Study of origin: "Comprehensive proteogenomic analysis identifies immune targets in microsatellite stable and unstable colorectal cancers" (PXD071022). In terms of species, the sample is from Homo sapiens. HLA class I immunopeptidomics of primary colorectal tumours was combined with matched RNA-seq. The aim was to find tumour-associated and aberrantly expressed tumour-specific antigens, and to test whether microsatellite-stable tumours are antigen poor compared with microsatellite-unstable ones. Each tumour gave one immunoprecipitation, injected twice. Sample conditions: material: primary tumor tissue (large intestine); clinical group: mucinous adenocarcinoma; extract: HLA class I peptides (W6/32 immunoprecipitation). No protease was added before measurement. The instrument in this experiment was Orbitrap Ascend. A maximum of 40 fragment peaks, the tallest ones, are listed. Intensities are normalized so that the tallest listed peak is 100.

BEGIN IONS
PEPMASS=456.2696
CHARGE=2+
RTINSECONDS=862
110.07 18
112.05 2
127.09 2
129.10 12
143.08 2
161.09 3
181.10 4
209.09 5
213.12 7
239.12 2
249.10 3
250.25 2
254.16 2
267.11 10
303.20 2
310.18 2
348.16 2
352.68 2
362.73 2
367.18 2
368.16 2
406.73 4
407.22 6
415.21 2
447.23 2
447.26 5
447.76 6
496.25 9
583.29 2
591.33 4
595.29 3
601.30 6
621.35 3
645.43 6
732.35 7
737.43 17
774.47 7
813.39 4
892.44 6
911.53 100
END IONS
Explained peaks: 303.20 [y3], 645.43 [y6], 774.47 [y7], 267.11 [b2], 368.16 [b3], 496.25 [b4], 737.43 [b6], 249.10 [b2-H2O], 591.33 [b5-H2O], 239.12 [a2], 447.26 [parent-H2O^2], 911.53 [parent], 110.07 [imm(H)]
Rank 1: HETKLKGV (0.99)
Formula: C40H70N12O12
Monoisotopic mass: 910.5236 Da
Error: +1.1 ppm
Matched intensity: 65%
Bonds covered: 6 of 7
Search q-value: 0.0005
Observed mass: 910.525 Da
Residues the ladder does not order: G7-V8